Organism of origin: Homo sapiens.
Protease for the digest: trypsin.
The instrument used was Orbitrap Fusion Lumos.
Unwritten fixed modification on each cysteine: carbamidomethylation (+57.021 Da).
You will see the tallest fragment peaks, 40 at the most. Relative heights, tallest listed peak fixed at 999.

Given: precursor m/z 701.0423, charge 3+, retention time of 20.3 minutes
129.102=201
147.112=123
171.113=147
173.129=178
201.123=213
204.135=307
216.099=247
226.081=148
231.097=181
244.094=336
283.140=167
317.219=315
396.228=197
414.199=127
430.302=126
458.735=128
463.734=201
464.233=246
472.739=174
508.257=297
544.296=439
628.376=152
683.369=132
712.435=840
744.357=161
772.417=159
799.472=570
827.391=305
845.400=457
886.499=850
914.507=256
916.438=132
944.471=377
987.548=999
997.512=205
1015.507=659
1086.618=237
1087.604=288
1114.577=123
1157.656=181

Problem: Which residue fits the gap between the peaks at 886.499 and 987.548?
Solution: Subtraction gives 101.049, which matches the residue mass of threonine (T) (101.048).

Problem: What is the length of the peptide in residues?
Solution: Number of residues: 21.

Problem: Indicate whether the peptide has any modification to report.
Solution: Nope.

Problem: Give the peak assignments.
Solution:
y1 +K 147.112
y2 +G 204.135
y3 +L 317.219
y4 +I 430.302
y7 +PNA 712.435
y8 +S 799.472
y9 +S 886.499
y10 +T 987.548
y11 +V 1086.618
y12 +A 1157.656
b2 +NE 244.094
b7 744.357
b8 +T 845.400
b9 +V 944.471
b9^2 472.739
b10 +A 1015.507
b10^2 508.257
b11 +V 1114.577
y1-H2O 129.102
b2-H2O 226.081
b8-H2O 827.391
b8-H2O^2 414.199
b9-H2O^2 463.734
a2 216.099
internal VA 171.113
internal VT-CO 173.129
internal VT 201.123
internal PNA 283.140
internal PNAI 396.228

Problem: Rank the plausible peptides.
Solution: NESGKEVTVAVTSSPNAILGK - 99%